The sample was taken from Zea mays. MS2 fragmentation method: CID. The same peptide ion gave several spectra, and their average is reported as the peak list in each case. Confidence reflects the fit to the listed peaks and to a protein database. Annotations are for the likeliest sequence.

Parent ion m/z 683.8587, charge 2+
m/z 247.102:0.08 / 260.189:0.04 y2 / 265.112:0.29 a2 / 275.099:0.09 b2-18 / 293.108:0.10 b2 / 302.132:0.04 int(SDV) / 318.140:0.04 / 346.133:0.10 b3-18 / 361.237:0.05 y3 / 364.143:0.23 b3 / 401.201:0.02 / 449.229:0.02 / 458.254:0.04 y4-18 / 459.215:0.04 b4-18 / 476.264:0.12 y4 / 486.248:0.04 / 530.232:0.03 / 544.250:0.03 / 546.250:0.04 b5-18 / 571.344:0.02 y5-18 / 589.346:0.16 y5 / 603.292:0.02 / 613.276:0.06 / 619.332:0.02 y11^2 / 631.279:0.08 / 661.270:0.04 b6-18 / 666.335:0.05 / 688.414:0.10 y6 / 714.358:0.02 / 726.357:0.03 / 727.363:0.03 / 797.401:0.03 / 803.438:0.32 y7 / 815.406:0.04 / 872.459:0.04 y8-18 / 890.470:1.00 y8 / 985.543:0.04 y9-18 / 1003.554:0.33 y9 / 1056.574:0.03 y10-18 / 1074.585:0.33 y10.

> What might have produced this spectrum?
EYALSDVIDTIK
Reliability: 99%

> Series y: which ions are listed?
y2, y3, y4, y5, y6, y7, y8, y9, y10 and y11.

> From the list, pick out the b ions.
b2 and b3.

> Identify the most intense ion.
The ion y8 accounts for m/z 890.470: the last 8 residues (SDVIDTIK), charge 1+.